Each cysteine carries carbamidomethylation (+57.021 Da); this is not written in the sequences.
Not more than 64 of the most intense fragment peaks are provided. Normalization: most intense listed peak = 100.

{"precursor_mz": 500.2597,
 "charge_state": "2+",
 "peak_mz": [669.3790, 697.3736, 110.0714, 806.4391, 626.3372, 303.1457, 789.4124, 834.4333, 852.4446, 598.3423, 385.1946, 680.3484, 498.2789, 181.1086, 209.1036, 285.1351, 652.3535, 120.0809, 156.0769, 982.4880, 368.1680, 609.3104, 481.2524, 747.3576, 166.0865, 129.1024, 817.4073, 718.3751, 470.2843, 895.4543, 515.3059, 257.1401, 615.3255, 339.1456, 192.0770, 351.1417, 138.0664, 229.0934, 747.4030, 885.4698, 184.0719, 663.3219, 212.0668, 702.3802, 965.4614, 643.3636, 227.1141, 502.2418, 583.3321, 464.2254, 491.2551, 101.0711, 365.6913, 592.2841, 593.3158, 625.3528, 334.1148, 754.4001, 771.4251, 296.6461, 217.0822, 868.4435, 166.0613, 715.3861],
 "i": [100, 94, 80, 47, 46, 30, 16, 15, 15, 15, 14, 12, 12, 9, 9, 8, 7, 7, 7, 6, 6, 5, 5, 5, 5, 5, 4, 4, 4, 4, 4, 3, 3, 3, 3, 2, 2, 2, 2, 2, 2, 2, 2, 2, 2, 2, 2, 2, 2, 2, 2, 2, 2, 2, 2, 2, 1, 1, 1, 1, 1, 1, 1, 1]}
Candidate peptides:
1. NNRLQAHF, 0.99
Mods: none
Mass error: +0.2 ppm
Intensity explained: 83%
Residues whose order the peaks leave open: none
Labelled peaks: y1+ (166.0865), y2+ (303.1457), y4+ (502.2418), y5+ (615.3255), y6+ (771.4251), y7+ (885.4698), b2+ (229.0934), b3+ (385.1946), b4+ (498.2789), b5+ (626.3372), b6+ (697.3736), b7+ (834.4333), y2-H2O+ (285.1351), y6-NH3+ (754.4001), y7-NH3+ (868.4435), b2-NH3+ (212.0668), b3-NH3+ (368.1680), b4-NH3+ (481.2524), b5-NH3+ (609.3104), b6-NH3+ (680.3484), b7-NH3+ (817.4073), a4+ (470.2843), a5+ (598.3423), a6+ (669.3790), a7+ (806.4391), prec-H2O++ (491.2551), internal AH-CO (181.1086), internal AH (209.1036), immonium Q (101.0711), immonium H (110.0714), immonium F (120.0809)

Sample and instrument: Sample from Caenorhabditis elegans. Sample details: strain: syp-4::ha(ie29); gfp::cosa-1(meIs8); genotype: HA-tagged SYP-4, GFP-tagged COSA-1; material: meiotic nuclei from germline; time: young adult (48 hours after L1); medium: peptone-enriched nematode growth medium with E. coli OP50; treatment: bait: anti-HA antibody (SYP-4::HA); extract: anti-HA immunoprecipitation, in-gel digestion. Digested with chymotrypsin.